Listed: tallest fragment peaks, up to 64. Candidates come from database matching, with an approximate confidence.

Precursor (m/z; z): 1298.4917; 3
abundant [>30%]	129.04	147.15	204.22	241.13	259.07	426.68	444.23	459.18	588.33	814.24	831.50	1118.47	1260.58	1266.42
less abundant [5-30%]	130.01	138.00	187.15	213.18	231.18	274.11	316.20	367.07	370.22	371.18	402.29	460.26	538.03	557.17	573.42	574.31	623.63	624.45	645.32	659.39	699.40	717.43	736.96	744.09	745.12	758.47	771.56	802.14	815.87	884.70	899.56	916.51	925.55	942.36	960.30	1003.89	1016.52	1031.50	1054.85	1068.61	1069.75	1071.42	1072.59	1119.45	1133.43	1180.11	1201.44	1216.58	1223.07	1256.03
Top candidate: EEEGEKEEEEGQEEEEEEDEGAKSDQAEEGGS(ph)EK, probability 99%
PTMs: phosphorylation on S32
Molecular formula: C148H226N39O82P
Theoretical neutral mass: 3892.4451 Da
Cleavages seen: 5 of 33
Protein match: Neurofilament medium polypeptide (NEFM, P07197)
Precursor neutral mass: 3892.453 Da
Order not fixed by the main ion series: E3-E20, G21-K23, S24-E29, G30-E33
Fragment annotation:
y_1-H2O: 129.04
y_5-H3PO4: 459.18
y_6-H3PO4: 588.33
y_11-H3PO4: 1118.47
b_2: 259.07
b_2-H2O: 241.13
y_1: 147.15
b_7-NH3: 814.24
b_14^2 or b_7: 831.50
a_2: 231.18
y_7-H3PO4: 717.43
b_8 or b_16^2: 960.30
y_10-H3PO4: 1031.50
y_5: 557.17
y_11-H3PO4 M+1: 1119.45
b_9-H2O: 1071.42
y_9-H3PO4 or b_24-H2O^3: 916.51
y_4-H3PO4: 402.29
y_13-H3PO4^2 or y_18^3: 659.39
b_8-H2O: 942.36
y_11: 1216.58
b_9-H2O M+1: 1072.59
y_14^2: 736.96
y_5-H3PO4 M+1: 460.26
b_10-NH3: 1201.44

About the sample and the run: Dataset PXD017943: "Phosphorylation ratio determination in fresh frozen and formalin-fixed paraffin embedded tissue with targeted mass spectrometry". Origin (species): Homo sapiens. The sample: material: fresh frozen brain tissue; clinical group: normal brain. Instrument for these spectra: Orbitrap Fusion Lumos. Low-resolution MS/MS; allow 0.5 m/z on fragment masses.